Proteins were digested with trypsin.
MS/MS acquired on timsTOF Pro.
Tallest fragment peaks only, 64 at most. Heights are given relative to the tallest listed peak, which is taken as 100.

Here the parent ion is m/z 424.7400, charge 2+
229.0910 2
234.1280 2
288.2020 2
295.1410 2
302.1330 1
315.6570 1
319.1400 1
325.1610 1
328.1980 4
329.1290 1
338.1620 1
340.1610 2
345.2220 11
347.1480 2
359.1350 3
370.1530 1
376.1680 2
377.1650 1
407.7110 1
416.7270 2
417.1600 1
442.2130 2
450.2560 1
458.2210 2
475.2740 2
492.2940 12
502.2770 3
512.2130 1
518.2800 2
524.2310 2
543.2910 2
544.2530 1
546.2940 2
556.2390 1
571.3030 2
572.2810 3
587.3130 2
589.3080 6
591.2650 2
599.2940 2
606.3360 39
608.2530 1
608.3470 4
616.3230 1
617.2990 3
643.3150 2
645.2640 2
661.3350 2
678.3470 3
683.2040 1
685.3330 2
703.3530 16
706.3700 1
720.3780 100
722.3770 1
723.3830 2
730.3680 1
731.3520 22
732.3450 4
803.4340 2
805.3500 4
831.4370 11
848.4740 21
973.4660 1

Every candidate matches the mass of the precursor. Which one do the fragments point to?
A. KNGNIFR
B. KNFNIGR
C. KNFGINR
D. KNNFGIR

KNNFGIR (D). The matched b and y ions number 2 for A, 3 for B, 2 for C and 5 for D.

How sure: 0.99
Matched peaks:
229.0910	internal NN
288.2020	y2
319.1400	internal NFG
328.1980	y3-17
340.1610	b3-17
345.2220	y3
475.2740	y4-17
492.2940	y4
544.2530	b5-17
589.3080	y5-17
606.3360	y5
703.3530	y6-17
720.3780	y6
848.4740	p